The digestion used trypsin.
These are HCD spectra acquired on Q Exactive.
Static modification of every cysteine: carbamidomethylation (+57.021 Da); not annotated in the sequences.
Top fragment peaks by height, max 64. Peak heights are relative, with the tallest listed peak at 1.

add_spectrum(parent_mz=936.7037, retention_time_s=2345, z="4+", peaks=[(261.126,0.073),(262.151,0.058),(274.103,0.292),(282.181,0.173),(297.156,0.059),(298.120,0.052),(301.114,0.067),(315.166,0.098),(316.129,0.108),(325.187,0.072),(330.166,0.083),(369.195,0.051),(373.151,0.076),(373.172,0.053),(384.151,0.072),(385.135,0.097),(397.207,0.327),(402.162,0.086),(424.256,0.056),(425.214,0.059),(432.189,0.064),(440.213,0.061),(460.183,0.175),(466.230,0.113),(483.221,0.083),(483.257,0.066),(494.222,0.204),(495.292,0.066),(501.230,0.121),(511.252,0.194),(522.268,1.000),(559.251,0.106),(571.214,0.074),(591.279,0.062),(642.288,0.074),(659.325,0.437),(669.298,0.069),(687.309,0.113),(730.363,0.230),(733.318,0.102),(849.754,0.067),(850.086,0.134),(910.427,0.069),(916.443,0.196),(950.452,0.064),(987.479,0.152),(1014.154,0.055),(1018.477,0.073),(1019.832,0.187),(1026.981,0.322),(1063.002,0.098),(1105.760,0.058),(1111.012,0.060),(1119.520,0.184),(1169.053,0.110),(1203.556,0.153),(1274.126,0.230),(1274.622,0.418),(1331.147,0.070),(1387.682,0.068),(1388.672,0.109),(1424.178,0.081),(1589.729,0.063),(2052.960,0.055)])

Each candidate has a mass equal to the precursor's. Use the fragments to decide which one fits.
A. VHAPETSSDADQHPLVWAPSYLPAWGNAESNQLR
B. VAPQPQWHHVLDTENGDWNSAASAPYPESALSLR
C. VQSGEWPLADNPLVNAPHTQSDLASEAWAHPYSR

VQSGEWPLADNPLVNAPHTQSDLASEAWAHPYSR, labeled C. Matches among the b and y ions: 1 for A, 0 for B and 23 for C.

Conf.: 0.99
Identified fragments: 262.151 y_2, 425.214 y_3, 522.268 y_4, 659.325 y_5, 330.166 y_5^2+, 730.363 y_6, 916.443 y_7, 987.479 y_8, 1203.556 y_10, 1387.682 y_12, 1589.729 y_14, 2052.960 y_18, 1026.981 y_18^2+, 1119.520 y_20^2+, 1169.053 y_21^2+, 1274.126 y_23^2+, 849.754 y_23^3+, 1331.147 y_24^2+, 1424.178 y_26^2+, 1019.832 y_28^3+, 315.166 b_3, 501.230 b_5, 687.309 b_6, 1111.012 y_20-NH3^2+, 297.156 b_3-H2O, 483.221 b_5-H2O, 669.298 b_6-H2O, 274.103 int SGE, 282.181 int PLA, 298.120 int EW-H2O, 301.114 int ADN, 316.129 int EW, 325.187 int NPL, 373.151 int GEW, 397.207 int PLAD, 402.162 int QSGE, 424.256 int NPLV, 440.213 int DNPL, 460.183 int SGEW, 495.292 int PLVNA, 511.252 int PLADN, 850.086 y_23^3+ iso1, 1274.622 y_23^2+ iso1